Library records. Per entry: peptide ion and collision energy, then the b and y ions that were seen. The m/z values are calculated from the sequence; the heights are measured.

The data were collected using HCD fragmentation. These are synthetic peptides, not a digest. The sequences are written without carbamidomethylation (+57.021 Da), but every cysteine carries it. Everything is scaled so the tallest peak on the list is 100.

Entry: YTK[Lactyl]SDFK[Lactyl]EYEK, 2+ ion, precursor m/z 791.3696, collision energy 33
147.1128(64) y1
265.1183(15) b2
276.1554(36) y2
439.2187(25) y3
465.2344(11) b3
568.2613(28) y4
659.3141(24) y9(2+)
768.3774(22) y5
915.4458(26) y6
1030.4728(25) y7
1117.5048(100) y8
1317.6208(33) y9

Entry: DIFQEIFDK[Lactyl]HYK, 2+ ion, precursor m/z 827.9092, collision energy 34
147.1128(20) y1
229.1183(92) b2
310.1761(27) y2
376.1867(31) b3
447.2350(64) y3
455.2269(8) y6(2+)
504.2453(13) b4
576.2902(2) y8(2+)
633.2878(28) b5
640.3195(2) y9(2+)
647.3511(67) y4
713.8537(3) y10(2+)
746.3719(2) b6
762.3781(49) y5
909.4465(100) y6
1022.5306(76) y7
1151.5731(92) y8
1279.6317(22) y9
1345.6423(3) b10
1426.7002(21) y10

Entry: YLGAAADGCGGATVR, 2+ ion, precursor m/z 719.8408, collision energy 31
175.1190(100) y1
274.1874(4) y2
277.1547(18) b2
334.1761(34) b3
375.2350(4) y3
405.2133(1) b4
446.2722(2) y4
476.2504(8) b5
503.2936(4) y5
553.2564(3) y12(2+)
560.3151(8) y6
581.7671(5) y13(2+)
638.3091(10) y14(2+)
777.3672(53) y8
892.3942(46) y9
963.4313(35) y10
1034.4684(29) y11
1105.5055(6) y12
1162.5270(30) y13

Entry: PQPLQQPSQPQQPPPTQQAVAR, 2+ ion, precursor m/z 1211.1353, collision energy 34
175.1190(7) y1
226.1186(35) b2
564.3140(11) b5
692.3726(10) b6
967.5320(16) y9
1064.5847(100) y10
1192.6433(7) y11
1357.6859(9) b12
1417.7546(54) y13
1729.8979(53) y16

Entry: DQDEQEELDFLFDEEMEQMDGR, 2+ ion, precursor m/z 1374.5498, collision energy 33
175.1190(24) y1
232.1404(100) y2
244.0928(42) b2
347.1674(23) y3
359.1198(25) b3
478.2079(19) y4
488.1623(21) b4
606.2664(33) y5
616.2209(8) b5
735.3090(24) y6
745.2635(17) b6
866.3495(32) y7
874.3061(10) b7
987.3901(6) b8
995.3921(19) y8
1102.4171(5) b9
1124.4347(38) y9
1239.4617(39) y10
1386.5300(47) y11
1499.6141(25) y12
1646.6825(14) y13
1761.7095(12) y14
1874.7936(5) y15

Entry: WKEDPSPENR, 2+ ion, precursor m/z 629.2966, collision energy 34
175.1190(6) y1
289.1619(6) y2
315.1815(7) b2
350.1747(1) y6(2+)
407.6881(1) y7(2+)
418.2045(1) y3
444.2242(9) b3
515.2573(6) y4
536.2569(14) y9(2+)
559.2511(9) b4
602.2892(2) y5
699.3420(100) y6
814.3690(13) y7
943.4116(36) y8
969.4312(1) b8
1071.5065(4) y9
1083.4741(2) b9

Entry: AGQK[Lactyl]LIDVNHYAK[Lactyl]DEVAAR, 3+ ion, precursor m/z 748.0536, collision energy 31
129.0659(41) b2
175.1190(100) y1
246.1561(19) y2
257.1244(51) b3
317.1932(22) y3
342.2080(9) b6(2+)
416.2616(13) y4
457.2405(71) b4
545.3042(17) y5
570.3246(3) b5
616.3069(14) y10(2+)
660.3311(15) y6
673.3284(10) y11(2+)
683.4086(5) b6
780.3761(3) y13(2+)
798.4356(12) b7
836.9181(35) y14(2+)
849.4283(3) b14(2+)
860.4472(10) y7
893.4601(28) y15(2+)
897.5040(4) b8
931.4843(46) y8
963.4838(1) b16(2+)
993.5182(7) y16(2+)
1011.5469(5) b9
1094.5476(14) y9
1231.6066(4) y10
1345.6495(2) y11

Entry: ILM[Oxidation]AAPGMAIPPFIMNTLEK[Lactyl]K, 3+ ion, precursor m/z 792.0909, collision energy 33
147.1128(8) y1
227.1754(2) b2
347.2289(21) y2
374.2108(4) b3
445.2479(6) b4
476.2715(6) y3
516.2850(20) b5
589.3555(3) y4
613.3378(1) b6
646.8496(12) y10(2+)
670.3593(10) b7
690.4033(2) y5
695.3760(100) y11(2+)
787.4365(2) y13(2+)
801.3997(19) b8
804.4462(9) y6
872.4368(21) b9
935.4866(14) y7
985.5209(4) b10
1048.5707(9) y8
1195.6392(7) y9
1292.6919(20) y10
1389.7446(36) y11

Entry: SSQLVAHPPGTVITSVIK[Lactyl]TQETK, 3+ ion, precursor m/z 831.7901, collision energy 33
147.1128(12) y1
175.0713(5) b2
248.1605(19) y2
303.1299(18) b3
377.2031(11) y3
416.2140(25) b4
460.2584(11) y7(2+)
505.2617(12) y4
515.2824(12) b5
538.2802(9) b11(2+)
586.3195(8) b6
587.8144(10) b12(2+)
606.3093(57) y5
644.3564(8) b13(2+)
694.8802(5) b14(2+)
723.3784(30) b7
738.3963(3) b15(2+)
806.4254(66) y6
820.4312(4) b8
885.9960(21) y16(2+)
919.5095(100) y7
1018.5779(23) y8
1039.5782(3) y19(2+)
1075.5531(27) b11
1096.1202(2) y20(2+)
1105.6100(38) y9
1174.6215(77) b12
1203.6655(4) y22(2+)
1206.6576(45) y10
1287.7056(22) b13
1319.7417(9) y11
1388.7533(3) b14
1475.7853(4) b15
1574.8536(2) b16
1576.8793(2) y14
1687.9377(5) b17
1770.9847(3) y16

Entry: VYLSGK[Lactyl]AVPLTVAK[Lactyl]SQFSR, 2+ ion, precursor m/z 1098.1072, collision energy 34
175.1190(19) y1
263.1390(17) b2
624.3100(5) y5
791.4298(8) b7
824.4261(4) y6
895.4632(6) y7
1095.5793(6) y9
1208.6633(4) y10
1305.7162(100) y11
1404.7845(20) y12
1475.8217(15) y13
1732.9592(5) y15
1819.9912(4) y16

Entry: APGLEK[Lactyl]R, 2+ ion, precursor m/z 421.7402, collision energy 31
169.0972(41) b2
175.1190(26) y1
226.1186(14) b3
339.2027(9) b4
375.2350(19) y2
468.2453(3) b5
504.2776(14) y3
617.3617(13) y4
674.3832(100) y5

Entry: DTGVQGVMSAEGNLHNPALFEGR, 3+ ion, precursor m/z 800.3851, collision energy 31
175.1190(33) y1
217.0819(45) b2
232.1404(26) y2
274.1034(86) b3
311.1714(2) y5(2+)
361.1830(20) y3
373.1718(45) b4
501.2303(11) b5
508.2514(30) y4
520.7672(8) y9(2+)
558.2518(18) b6
621.3355(20) y5
634.3307(3) y11(2+)
657.3203(15) b7
662.8415(25) y12(2+)
692.3726(5) y6
727.3628(15) y13(2+)
762.8813(21) y14(2+)
788.3607(5) b8
789.4254(100) y7
806.3973(50) y15(2+)
854.3914(1) b17(2+)
871.9176(85) y16(2+)
875.3928(6) b9
903.4683(66) y8
921.4518(22) y17(2+)
949.9625(76) y18(2+)
1013.9918(29) y19(2+)
1019.9862(2) b20(2+)
1040.5272(70) y9
1063.5260(3) y20(2+)
1075.4724(1) b11
1084.5074(4) b21(2+)
1092.0367(6) y21(2+)
1142.5605(1) y22(2+)
1153.6113(15) y10
1246.5369(1) b13
1267.6542(6) y11
1324.6757(19) y12
1453.7183(9) y13
1524.7554(4) y14
1610.7228(1) b16
1611.7874(6) y15
1778.8126(2) b18
1841.8962(1) y17

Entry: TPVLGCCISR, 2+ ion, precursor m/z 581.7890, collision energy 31
175.1190(41) y1
199.1077(49) b2
262.1510(9) y2
298.1761(47) b3
375.2350(4) y3
376.6625(1) y6(2+)
411.2602(12) b4
433.2046(4) y7(2+)
468.2816(1) b5
482.7388(2) y8(2+)
531.2651(19) y9(2+)
535.2657(6) y4
695.2963(12) y5
752.3178(100) y6
865.4019(86) y7
964.4703(41) y8
1061.5231(5) y9

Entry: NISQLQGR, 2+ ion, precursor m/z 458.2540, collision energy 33
175.1190(65) y1
228.1343(21) b2
315.1663(15) b3
360.1990(23) y3
473.2831(100) y4
601.3416(65) y5
801.4577(23) y7